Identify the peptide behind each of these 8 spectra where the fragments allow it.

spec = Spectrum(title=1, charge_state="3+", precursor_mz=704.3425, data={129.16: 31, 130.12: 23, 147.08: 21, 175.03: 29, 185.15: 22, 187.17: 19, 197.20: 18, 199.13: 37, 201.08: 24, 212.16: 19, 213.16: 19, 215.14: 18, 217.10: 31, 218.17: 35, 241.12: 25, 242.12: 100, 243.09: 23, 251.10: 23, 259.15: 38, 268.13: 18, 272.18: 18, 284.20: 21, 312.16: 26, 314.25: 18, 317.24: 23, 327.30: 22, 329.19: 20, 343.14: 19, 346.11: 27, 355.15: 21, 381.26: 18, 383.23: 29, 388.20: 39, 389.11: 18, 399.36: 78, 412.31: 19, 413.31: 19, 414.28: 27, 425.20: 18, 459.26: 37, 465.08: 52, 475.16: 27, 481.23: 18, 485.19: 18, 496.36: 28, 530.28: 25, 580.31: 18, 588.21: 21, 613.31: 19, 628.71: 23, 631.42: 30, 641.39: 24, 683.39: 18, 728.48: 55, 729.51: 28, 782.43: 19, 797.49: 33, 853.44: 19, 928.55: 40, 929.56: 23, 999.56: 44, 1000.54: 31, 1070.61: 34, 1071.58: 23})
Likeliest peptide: none found

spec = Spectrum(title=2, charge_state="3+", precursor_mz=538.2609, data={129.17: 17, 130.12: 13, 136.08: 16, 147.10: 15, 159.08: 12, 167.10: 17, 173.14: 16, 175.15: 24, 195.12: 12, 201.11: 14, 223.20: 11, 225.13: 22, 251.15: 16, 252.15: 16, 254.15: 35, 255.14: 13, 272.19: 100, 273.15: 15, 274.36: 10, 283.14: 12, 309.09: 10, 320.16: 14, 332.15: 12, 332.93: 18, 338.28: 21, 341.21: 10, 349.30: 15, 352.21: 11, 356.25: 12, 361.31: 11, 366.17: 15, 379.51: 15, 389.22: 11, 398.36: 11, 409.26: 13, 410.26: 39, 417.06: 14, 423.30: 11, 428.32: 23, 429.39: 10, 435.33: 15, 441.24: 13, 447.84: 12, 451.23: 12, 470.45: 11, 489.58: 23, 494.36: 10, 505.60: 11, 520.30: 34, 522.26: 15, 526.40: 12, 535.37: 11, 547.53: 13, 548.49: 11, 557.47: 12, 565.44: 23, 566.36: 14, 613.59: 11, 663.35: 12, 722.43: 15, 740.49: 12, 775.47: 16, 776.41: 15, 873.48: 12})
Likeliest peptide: ASLLHSMPLHSS(ph)PR
Conf.: fairly high, 95%
Close rivals: none
Intensity explained: 31%
Backbone bonds with an ion: 6 of 13
Species: Mus musculus
Residues whose order the peaks leave open: A1-S2, L3-H5, S6-M7, P8-L9, S11-P13
Annotation:
mz,ion
159.08,b2
175.15,y1
254.15,y2-H2O or b3-H2O
272.19,y2 or b3
341.21,y3-H3PO4
410.26,y10^3 or b8-H2O^2
428.32,y4-H3PO4 or y7-H2O^2
522.26,b5
526.40,y4
663.35,y5
722.43,y13-H3PO4^2 or b7-H2O
740.49,b7
873.48,y7

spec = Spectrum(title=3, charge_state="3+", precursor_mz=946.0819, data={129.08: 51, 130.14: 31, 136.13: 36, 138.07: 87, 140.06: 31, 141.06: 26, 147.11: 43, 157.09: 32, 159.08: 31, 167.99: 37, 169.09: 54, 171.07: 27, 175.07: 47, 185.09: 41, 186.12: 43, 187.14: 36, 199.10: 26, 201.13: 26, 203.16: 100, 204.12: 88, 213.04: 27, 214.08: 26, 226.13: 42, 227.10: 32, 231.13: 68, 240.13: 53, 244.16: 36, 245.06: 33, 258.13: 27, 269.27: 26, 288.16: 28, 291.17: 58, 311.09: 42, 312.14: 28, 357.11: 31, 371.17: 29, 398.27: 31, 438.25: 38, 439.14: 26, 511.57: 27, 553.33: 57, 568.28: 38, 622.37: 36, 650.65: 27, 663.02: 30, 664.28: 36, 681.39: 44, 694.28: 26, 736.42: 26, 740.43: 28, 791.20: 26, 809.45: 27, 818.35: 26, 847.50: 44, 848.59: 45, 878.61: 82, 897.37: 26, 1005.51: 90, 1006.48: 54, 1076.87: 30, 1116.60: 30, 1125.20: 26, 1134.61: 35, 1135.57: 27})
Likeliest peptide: none found

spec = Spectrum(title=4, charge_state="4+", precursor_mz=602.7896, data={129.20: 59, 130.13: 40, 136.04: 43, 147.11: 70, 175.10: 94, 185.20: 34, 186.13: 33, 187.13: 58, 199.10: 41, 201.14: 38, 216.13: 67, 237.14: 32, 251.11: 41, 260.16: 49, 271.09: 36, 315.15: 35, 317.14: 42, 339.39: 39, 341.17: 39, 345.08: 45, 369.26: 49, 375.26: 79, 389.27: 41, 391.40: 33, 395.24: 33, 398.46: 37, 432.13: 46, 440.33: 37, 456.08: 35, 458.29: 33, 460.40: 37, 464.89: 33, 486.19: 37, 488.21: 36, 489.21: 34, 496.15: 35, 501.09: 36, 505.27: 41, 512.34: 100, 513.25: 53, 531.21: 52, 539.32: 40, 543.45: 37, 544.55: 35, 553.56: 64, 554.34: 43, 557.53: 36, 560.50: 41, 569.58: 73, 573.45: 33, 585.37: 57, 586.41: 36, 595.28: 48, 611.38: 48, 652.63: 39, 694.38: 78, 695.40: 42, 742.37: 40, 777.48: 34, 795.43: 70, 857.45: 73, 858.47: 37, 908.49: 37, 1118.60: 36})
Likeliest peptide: VPRPEDTLT(ph)YADLDMVHLSR
Conf.: medium, 65%
Close rivals: VPRPEDTLTY(ph)ADLDMVHLSR - very low, 30%
The peaks do not settle the modification site.
Species: Mus musculus
Annotation (first sequence):
mz,ion
136.04,Y immonium
175.10,y1
375.26,y3
398.46,b7^2
512.34,y4
611.38,y5
694.38,b6
695.40,b6 13C
742.37,y6
795.43,b7
857.45,y7
858.47,y7 13C
908.49,b8

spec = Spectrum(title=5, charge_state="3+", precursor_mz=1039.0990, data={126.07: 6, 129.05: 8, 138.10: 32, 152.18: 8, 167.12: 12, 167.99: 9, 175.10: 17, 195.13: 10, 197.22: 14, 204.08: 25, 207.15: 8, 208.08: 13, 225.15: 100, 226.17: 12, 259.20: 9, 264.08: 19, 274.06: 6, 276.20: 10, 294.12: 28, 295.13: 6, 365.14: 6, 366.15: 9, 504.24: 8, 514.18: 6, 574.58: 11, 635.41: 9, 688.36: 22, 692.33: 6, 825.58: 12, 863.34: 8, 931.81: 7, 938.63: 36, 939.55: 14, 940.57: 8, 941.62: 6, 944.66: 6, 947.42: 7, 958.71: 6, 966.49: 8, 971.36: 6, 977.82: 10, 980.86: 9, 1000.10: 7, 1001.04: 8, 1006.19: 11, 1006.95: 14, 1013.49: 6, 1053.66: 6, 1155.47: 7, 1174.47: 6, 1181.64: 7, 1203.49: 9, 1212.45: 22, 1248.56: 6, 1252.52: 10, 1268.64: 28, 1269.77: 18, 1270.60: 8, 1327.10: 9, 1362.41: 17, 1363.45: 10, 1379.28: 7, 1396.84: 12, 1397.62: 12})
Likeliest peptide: no peptide assigned

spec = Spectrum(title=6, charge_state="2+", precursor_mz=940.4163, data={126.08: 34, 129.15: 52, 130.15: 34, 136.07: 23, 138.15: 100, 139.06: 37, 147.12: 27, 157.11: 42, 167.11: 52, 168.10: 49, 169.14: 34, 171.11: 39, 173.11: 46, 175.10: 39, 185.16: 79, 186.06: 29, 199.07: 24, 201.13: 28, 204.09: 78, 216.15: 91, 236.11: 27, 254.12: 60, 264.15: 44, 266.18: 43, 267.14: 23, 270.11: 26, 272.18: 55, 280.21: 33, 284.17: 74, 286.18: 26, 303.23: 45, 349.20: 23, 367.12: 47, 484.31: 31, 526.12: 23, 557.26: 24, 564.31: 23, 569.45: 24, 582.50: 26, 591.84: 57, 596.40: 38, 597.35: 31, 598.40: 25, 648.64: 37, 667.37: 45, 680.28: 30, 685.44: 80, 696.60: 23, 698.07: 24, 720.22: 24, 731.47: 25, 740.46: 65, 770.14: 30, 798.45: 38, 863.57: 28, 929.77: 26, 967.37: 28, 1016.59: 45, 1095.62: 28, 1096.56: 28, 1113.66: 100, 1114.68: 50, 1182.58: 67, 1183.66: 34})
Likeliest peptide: TNSPSIS(ph)PSMLSNAEHK
Conf.: fairly high, 85%
Close rivals: TNSPS(ph)ISPSMLSNAEHK - very low, 15%
The peaks do not settle the modification site.
Intensity explained: 37%
Backbone bonds with an ion: 10 of 16
Species: Mus musculus
Residues whose order the peaks leave open: T1-N2, P4-S7, S9-M10, A14-E15
Annotation (first sequence):
mz,ion
129.15,y1-H2O
147.12,y1
199.07,b2-NH3
216.15,b2
284.17,y2
286.18,b3-NH3
303.23,b3
484.31,y4
557.26,y10^2
582.50,b6-H2O
591.84,y11-H3PO4^2
598.40,y5
648.64,y12-H3PO4^2
685.44,y6
798.45,y7
1016.59,y9
1095.62,y10-H2O
1113.66,y10
1114.68,y10 13C
1182.58,y11-H3PO4
1183.66,y11-H3PO4 13C

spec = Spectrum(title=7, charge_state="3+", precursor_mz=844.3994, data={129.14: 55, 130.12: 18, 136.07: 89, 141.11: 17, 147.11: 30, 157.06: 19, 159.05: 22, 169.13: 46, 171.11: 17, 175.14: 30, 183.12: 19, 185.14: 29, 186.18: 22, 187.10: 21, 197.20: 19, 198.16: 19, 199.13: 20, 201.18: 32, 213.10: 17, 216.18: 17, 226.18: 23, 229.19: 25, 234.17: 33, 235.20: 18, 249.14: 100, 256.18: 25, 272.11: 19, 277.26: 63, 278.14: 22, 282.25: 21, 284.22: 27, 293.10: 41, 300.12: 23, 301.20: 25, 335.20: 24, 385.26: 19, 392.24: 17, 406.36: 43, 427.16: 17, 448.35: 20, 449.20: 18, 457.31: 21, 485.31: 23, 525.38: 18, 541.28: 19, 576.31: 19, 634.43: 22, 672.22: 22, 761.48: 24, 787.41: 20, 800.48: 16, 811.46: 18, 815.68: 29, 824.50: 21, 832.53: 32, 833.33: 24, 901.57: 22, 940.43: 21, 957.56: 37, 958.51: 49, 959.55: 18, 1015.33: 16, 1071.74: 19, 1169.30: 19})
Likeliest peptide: LYEVAIDGKEEDLGS(ph)PTGELTSK
Conf.: fairly high, 95%
Close rivals: none
Intensity explained: 40%
Backbone bonds with an ion: 9 of 22
Species: Mus musculus
Residues whose order the peaks leave open: L1-Y2, V4-A5, I6-S15, P16-T17, G18-E19
Annotation:
mz,ion
129.14,y1-H2O
136.07,Y immonium
147.11,y1
216.18,y2-H2O
234.17,y2
249.14,a2
277.26,b2
335.20,y3
406.36,b3
448.35,y4
576.31,b5
634.43,y6
815.68,y16-H3PO4^2
832.53,y8
901.57,y9-H3PO4
940.43,b17-H2O^2
958.51,y10-H3PO4
959.55,y10-H3PO4 13C

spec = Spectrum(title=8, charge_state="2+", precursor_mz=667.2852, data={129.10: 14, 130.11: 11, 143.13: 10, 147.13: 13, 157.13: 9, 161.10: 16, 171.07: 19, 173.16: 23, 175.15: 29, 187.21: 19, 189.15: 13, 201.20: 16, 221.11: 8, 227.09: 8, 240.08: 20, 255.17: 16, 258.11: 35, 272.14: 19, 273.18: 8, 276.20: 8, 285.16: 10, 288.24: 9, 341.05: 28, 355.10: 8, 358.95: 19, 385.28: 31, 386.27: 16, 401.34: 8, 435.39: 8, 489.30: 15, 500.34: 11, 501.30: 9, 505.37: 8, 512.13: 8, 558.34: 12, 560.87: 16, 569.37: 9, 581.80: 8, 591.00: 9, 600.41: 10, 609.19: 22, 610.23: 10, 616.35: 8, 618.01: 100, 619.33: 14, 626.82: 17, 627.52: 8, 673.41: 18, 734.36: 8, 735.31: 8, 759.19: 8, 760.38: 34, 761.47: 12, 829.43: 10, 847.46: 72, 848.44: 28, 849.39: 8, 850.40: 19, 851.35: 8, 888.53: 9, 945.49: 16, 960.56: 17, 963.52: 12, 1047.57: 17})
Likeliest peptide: TSSLSSDS(ph)SNLR
Conf.: medium, 65%
Close rivals: TSSLSSDSS(ph)NLR - very low, 25%; TSSLSS(ph)DSSNLR - very low, 5%
The peaks do not settle the modification site.
Species: Mus musculus
Annotation (first sequence):
mz,ion
157.13,y1-H2O
161.10,a2
171.07,b2-H2O
175.15,y1
189.15,b2
258.11,b3-H2O
276.20,b3
288.24,y2
385.28,y3-NH3
489.30,y4
558.34,y5-H3PO4
618.01,precursor-H3PO4^2
673.41,y6-H3PO4
760.38,y7-H3PO4
761.47,y7-H3PO4 13C
847.46,y8-H3PO4
848.44,y8-H3PO4 13C
945.49,y8
960.56,y9-H3PO4
1047.57,y10-H3PO4

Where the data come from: The biological material was derived from Mus musculus. Instrument | Orbitrap Fusion Lumos. MS2 resolution: low (0.5 m/z tolerance).